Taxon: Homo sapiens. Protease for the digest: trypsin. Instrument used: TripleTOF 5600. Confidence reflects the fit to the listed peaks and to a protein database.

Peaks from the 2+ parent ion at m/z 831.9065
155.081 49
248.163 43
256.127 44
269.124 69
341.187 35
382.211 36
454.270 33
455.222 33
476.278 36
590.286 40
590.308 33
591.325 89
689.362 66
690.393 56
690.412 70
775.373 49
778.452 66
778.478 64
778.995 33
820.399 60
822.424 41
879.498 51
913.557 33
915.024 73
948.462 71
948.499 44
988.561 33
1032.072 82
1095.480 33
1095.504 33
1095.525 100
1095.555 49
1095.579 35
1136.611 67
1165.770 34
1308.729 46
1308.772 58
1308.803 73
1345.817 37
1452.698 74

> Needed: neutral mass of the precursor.
1661.798 Da, the result of (m/z minus 1.00728) times 2.

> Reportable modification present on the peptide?
Negative.

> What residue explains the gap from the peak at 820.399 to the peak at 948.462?
Subtraction gives 128.063, which matches the residue mass of glutamine (Q) (128.059).

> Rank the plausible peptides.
{"IPGNWFQMVSAQER": "firm"}

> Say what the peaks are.
1095.525  y9
1452.698  y12
948.462  y8
269.124  int. PGN
689.362  y6
820.399  y7
775.373  y13²⁺
590.286  y5
382.211  b4

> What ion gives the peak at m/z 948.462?
That's y8 at m/z 948.462, in other words the last 8 residues (QMVSAQER), charge 1+.